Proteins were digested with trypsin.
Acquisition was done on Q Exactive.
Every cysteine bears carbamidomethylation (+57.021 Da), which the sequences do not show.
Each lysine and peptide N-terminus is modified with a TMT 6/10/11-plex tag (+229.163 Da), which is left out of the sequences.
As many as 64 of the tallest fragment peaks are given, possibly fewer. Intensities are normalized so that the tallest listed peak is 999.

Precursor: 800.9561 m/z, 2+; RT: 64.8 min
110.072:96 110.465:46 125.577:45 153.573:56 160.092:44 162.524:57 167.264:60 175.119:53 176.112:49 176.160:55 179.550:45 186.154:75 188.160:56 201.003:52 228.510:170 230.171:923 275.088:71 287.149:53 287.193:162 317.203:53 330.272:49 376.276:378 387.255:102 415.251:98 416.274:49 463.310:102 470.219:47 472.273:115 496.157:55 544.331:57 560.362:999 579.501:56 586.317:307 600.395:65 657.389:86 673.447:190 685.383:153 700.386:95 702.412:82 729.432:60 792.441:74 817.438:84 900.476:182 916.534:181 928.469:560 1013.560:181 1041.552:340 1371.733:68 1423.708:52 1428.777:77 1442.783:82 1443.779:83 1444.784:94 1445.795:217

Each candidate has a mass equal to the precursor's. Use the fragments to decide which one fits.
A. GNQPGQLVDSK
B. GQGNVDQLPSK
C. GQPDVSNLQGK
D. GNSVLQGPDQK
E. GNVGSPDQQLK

B. Compare the matched b and y ions: 3 for A, 12 for B, 3 for C, 2 for D and 2 for E.

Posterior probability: 99%
Annotation:
230.171 → intact tag
287.193 → b1
376.276 → y1
387.255 → a2
415.251 → b2
463.310 → y2
472.273 → b3
560.362 → y3
586.317 → b4
657.389 → a5
673.447 → y4
685.383 → b5
792.441 → p-NH3²⁺
900.476 → a7
916.534 → y6
928.469 → b7
1013.560 → a8
1041.552 → b8